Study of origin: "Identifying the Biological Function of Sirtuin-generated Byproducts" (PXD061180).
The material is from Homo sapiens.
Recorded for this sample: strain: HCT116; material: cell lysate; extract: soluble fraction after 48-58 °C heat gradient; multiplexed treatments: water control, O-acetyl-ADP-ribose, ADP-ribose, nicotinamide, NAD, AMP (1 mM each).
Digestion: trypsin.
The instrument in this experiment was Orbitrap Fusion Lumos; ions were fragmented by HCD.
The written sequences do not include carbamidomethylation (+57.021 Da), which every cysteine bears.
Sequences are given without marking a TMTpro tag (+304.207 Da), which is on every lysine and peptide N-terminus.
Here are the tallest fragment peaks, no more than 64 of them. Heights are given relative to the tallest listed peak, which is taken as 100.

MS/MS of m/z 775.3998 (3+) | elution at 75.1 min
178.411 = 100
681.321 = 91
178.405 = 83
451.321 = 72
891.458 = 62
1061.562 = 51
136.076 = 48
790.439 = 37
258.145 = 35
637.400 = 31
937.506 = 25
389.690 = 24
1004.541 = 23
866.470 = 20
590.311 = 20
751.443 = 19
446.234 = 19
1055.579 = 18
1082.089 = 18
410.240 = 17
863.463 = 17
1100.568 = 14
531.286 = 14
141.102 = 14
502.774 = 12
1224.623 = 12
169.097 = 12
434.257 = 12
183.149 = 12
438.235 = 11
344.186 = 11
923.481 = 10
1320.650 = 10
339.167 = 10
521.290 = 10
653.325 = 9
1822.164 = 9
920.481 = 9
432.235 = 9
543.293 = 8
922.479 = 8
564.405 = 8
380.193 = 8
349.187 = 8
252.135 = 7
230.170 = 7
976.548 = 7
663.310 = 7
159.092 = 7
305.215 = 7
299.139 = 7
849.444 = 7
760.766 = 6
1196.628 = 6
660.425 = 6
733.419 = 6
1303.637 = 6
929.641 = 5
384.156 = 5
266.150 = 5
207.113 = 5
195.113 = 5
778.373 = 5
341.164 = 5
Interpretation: ESCPLLGYYADNWK
Estimated confidence: secure, 99%
Other candidates: none in contention
PTMs: only the fixed ones; Formula: C94[13C]14H160N20[15N]4O30S; Calculated monoisotopic mass: 2323.1804 Da; Matched intensity: 50%; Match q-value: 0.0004; Protein: Lipase member H (LIPH, Q8WWY8); Organism: Homo sapiens; Neutral mass: 2323.178 Da; Stretches of unproven order: none
Peak annotations:
ion	m/z
y1 +K	451.321
y2 +W	637.400
y3 +N	751.443
y4 +D	866.470
y5 +A	937.506
y6 +Y	1100.568
y8 +GY	1320.650
b1 +E	434.257
b2 +S	521.290
b3 +C	681.321
b4 +P	778.373
b5 +L	891.458
b6 +L	1004.541
b7 +G	1061.562
b8 +Y	1224.623
y4-NH3	849.444
y5-NH3	920.481
y8-NH3	1303.637
b3-H2O	663.310
a3	653.325
a5	863.463
a6	976.548
a8	1196.628
internal GYY	384.156
immonium Y	136.076
immonium W	159.092
cleaved tag	305.215